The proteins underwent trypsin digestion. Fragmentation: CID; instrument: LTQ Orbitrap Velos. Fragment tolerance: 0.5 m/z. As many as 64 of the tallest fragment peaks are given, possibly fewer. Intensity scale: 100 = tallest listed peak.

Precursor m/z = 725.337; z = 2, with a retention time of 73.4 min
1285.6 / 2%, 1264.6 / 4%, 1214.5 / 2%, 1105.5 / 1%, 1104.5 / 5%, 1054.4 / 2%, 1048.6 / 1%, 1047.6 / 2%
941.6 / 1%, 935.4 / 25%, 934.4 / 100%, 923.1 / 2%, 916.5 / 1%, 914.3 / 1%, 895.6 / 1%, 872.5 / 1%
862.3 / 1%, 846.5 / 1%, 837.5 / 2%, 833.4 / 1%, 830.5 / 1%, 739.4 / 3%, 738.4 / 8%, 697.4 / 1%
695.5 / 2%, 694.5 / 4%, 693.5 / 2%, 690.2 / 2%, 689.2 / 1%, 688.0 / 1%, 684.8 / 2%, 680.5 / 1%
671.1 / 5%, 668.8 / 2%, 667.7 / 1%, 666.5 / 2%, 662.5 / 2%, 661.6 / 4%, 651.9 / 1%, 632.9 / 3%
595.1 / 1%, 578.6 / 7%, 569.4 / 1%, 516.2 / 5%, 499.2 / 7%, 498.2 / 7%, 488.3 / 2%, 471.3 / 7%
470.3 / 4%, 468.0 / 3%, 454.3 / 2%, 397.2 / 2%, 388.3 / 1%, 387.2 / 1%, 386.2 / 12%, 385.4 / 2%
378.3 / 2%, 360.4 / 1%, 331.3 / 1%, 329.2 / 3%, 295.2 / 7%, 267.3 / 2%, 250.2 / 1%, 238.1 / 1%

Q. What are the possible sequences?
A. QGC(cam)GLPVC(cam)SLC(cam)AK - near certain, 99%

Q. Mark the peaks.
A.
378.3 → y3
738.4 → y6
837.5 → y7
934.4 → y8
468.0 → y8++
1104.5 → y10
1264.6 → y11
632.9 → y11++
661.6 → y12++
516.2 → b5
329.2 → b3-NH3
386.2 → b4-NH3
498.2 → b5-H2O
694.5 → b7-H2O
1054.4 → b10-H2O
1214.5 → b11-H2O
387.2 → b4-NH3 13C
739.4 → y6 13C
935.4 → y8 13C
1105.5 → y10 13C

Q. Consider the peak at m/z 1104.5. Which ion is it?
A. m/z 1104.5, ion y10, the last 10 residues (GLPVCSLCAK), charge 1+.